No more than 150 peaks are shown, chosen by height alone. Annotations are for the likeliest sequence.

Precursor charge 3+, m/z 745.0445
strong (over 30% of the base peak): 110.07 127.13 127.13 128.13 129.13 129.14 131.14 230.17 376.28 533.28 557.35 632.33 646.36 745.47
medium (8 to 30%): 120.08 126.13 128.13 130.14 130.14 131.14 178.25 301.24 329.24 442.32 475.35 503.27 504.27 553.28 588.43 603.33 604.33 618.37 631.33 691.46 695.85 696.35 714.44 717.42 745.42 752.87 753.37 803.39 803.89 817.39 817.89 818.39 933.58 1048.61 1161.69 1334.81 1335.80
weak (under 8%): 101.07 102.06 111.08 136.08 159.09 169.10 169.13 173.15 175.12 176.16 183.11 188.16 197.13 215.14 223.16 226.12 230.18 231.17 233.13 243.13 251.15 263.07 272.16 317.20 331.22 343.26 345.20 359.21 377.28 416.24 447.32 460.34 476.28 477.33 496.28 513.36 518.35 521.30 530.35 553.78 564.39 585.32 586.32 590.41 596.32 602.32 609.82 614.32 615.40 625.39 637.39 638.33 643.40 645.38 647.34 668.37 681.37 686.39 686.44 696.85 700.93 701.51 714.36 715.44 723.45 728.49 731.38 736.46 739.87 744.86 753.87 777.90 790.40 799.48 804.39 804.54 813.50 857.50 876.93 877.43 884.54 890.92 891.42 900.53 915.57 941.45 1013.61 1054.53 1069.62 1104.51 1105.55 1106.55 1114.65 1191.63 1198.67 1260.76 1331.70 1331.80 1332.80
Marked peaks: b1 = 345.20, b2^2 = 251.15, b4 = 731.38, b7 = 1105.55, b7^2 = 553.28, b8^2 = 609.82, b9^2 = 638.33, b10^2 = 695.85, b11^2 = 752.87, b12^2 = 817.39, b13^2 = 890.92, y8-NH3 = 941.45, b3-NH3 = 585.32, b4-NH3 = 714.36, a1 = 317.20, E immonium = 102.06, H immonium = 110.07, F immonium = 120.08, Y immonium = 136.08, whole tag = 230.17, tag reporter = 126.13, tag reporter = 127.13, tag reporter = 127.13, tag reporter = 128.13, tag reporter = 128.13, tag reporter = 129.13, tag reporter = 129.14, tag reporter = 130.14, tag reporter = 130.14, tag reporter = 131.14, tag reporter = 131.14, H immonium iso1 = 111.08, whole tag iso1 = 231.17, b7^2 iso1 = 553.78, b10^2 iso1 = 696.35, b10^2 iso2 = 696.85, b11^2 iso1 = 753.37, b11^2 iso2 = 753.87, b12^2 iso1 = 817.89, b12^2 iso2 = 818.39, b13^2 iso1 = 891.42, b7 iso1 = 1106.55
Matches:
1) (+229.16)-DRTEPYNLGDNEFHLAL (confidence 65%)
Neutral mass: 2232.112 Da

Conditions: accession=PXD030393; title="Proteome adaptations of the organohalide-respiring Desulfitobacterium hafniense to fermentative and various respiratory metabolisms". The material is from Desulfitobacterium hafniense DCB-2. Recorded for this sample: strain: DCB-2; material: cells; extract: OFF-Gel peptide fraction; fraction: 01. The proteins had been digested by trypsin. Acquisition: HCD on Orbitrap Fusion Lumos.